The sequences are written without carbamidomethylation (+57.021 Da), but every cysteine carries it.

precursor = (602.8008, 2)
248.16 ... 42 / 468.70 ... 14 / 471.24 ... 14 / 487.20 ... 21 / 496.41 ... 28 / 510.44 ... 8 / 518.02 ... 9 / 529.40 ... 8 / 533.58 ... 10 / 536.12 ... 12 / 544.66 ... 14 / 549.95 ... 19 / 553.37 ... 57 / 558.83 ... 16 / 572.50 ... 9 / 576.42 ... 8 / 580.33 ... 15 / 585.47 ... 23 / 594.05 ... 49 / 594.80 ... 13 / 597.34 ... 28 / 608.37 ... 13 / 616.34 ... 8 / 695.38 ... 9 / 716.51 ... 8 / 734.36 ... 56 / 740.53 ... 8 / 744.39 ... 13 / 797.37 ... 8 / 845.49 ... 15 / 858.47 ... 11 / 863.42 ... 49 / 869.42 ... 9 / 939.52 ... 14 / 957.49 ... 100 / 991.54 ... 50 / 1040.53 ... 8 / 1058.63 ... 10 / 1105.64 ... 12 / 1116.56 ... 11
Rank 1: VNKEHSFDTK (prob. 0.99)
PTMs: none; Error: -1.1 ppm; Matched intensity: 71%; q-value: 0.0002; Observed mass: 1203.587 Da; Order not fixed by the main ion series: F7-D8
Assigned peaks:
248.16 ... 42 y2 / 468.70 ... 14 unassigned / 471.24 ... 14 b4 / 487.20 ... 21 unassigned / 496.41 ... 28 y8²⁺ / 510.44 ... 8 y4 / 518.02 ... 9 unassigned / 529.40 ... 8 unassigned / 533.58 ... 10 unassigned / 536.12 ... 12 unassigned / 544.66 ... 14 unassigned / 549.95 ... 19 unassigned / 553.37 ... 57 y9²⁺ / 558.83 ... 16 unassigned / 572.50 ... 9 unassigned / 576.42 ... 8 unassigned / 580.33 ... 15 y5-NH3 or a5 / 585.47 ... 23 unassigned / 594.05 ... 49 p-H2O²⁺ / 594.80 ... 13 unassigned / 597.34 ... 28 y5 / 608.37 ... 13 b5 / 616.34 ... 8 unassigned / 695.38 ... 9 b6 / 716.51 ... 8 y6-H2O / 734.36 ... 56 y6 / 740.53 ... 8 unassigned / 744.39 ... 13 unassigned / 797.37 ... 8 unassigned / 845.49 ... 15 y7-H2O / 858.47 ... 11 unassigned / 863.42 ... 49 y7 / 869.42 ... 9 unassigned / 939.52 ... 14 b8-H2O / 957.49 ... 100 b8 / 991.54 ... 50 y8 / 1040.53 ... 8 b9-H2O / 1058.63 ... 10 b9 / 1105.64 ... 12 y9 / 1116.56 ... 11 unassigned

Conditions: Conditions of this sample: run type: fraction series; organism: Candidatus Nanohaloarchaeum antarcticus with Halorubrum lacusprofundi (enrichment co-culture); material: cells (whole cell protein extract); extract: SDS-PAGE gel slice, in-gel trypsin digest; fraction: gel slice 95-175 kDa. Digest: trypsin. Acquisition was done on Orbitrap Fusion Lumos. Low-resolution MS/MS; allow 0.5 m/z on fragment masses.